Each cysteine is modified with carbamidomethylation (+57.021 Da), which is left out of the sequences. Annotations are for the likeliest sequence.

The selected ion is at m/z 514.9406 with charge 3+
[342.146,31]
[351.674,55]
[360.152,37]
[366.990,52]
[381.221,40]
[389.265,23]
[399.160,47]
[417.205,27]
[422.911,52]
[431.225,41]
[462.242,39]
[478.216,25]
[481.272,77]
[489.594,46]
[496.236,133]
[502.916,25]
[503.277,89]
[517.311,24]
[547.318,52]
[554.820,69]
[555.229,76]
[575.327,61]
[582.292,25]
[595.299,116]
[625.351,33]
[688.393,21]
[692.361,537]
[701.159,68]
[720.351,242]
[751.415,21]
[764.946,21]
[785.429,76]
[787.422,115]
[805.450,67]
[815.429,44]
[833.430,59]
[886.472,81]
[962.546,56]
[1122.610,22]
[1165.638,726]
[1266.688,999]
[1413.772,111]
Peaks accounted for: y4 = 496.236, y5 +V = 595.299, y6 +P = 692.361, y7 +I = 805.450, y8 2+ +R = 481.272, y9 2+ +F = 554.820, y10 +G = 1165.638, y11 +T = 1266.688, y12 +F = 1413.772, y7-H2O = 787.422, b3-H2O = 360.152, b6-H2O = 720.351, b7-H2O = 833.430
Shortlist:
1. EFTGFRIPVDFSK - 99%
Elemental formula: C73H107N17O20
Calculated mass: 1541.7878 Da
Mass error: +7.9 ppm
Intensity explained: 72%
Cleavages seen: 9 of 12
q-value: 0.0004
Protein match: Chitin-binding type-4 domain-containing protein (P43SY_011244, A0AAD5L643)
Position in protein: 119-131

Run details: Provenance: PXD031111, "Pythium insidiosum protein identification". The sample under study is from Pythium sp. PV So7. The study profiles the secreted/extracellular proteome (secretome) of the human and animal pathogenic oomycete Pythium insidiosum, strain Pi-S, a clinical isolate. Cell-free culture filtrates from cultures grown at ambient (25 °C) and body (37 °C) temperature were analysed in duplicate to find temperature-responsive secreted proteins. Experimental condition: strain: Pi-S; material: cell-free culture filtrate; medium: Sabouraud dextrose broth; time: 7 days; treatment: 37 °C (body temperature). The protease used was trypsin. Mass spectrometer used: Bruker Daltonics micrOTOF series.